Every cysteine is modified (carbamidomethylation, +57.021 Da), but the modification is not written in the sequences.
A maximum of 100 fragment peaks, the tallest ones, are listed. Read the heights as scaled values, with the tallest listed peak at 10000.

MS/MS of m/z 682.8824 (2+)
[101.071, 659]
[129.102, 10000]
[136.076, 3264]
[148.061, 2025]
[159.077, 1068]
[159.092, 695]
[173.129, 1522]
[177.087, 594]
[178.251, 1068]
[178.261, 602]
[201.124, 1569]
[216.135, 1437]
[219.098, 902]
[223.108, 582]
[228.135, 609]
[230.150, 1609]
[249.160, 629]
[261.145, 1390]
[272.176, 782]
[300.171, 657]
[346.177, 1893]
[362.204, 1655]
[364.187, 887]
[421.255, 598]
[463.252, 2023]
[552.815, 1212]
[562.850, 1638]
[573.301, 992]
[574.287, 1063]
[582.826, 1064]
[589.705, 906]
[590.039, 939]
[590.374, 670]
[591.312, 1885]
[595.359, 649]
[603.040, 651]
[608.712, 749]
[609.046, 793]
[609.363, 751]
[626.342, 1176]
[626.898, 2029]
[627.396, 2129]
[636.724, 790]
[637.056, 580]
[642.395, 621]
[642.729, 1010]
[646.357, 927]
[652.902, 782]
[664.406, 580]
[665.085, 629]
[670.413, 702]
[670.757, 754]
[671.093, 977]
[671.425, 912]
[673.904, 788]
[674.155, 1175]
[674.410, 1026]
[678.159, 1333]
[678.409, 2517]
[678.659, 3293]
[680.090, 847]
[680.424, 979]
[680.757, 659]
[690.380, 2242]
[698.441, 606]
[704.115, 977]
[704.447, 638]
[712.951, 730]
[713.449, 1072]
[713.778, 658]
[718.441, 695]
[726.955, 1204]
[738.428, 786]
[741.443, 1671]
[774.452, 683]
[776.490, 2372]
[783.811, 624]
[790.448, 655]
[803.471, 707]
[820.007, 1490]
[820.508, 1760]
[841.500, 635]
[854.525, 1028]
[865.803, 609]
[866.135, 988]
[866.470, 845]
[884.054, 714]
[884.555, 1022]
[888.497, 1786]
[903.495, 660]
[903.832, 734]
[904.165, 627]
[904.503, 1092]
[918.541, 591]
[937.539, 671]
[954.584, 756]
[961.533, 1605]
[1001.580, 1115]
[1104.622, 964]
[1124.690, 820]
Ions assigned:
136.076 imm(Y)
148.061 y1
159.092 imm(W)
173.129 a2
201.124 b2
261.145 y2
346.177 b3-H2O
364.187 b3
552.815 b9(2+)
573.301 b5-H2O
574.287 b5-NH3
582.826 y9(2+)
591.312 b5
609.363 b10(2+)
626.342 y10(2+)
646.357 y5
774.452 y6
790.448 b7
888.497 y7
918.541 b8
1001.580 y8
1104.622 b9
Interpretation: LSYLNKAKWLE (prob. 0.99)
Theoretical neutral mass: 1363.7500 Da
Mass error: +0.2 ppm
Intensity explained: 24%
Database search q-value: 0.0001
Organism: Homo sapiens

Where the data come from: Organism of origin: Homo sapiens. Recorded for this sample: material: cell lysate affinity pull-down; extract: anti-HA pull-down. Cleavage enzyme: Glu-C. The fragmentation method was HCD, and the measurements were made on Orbitrap Fusion Lumos.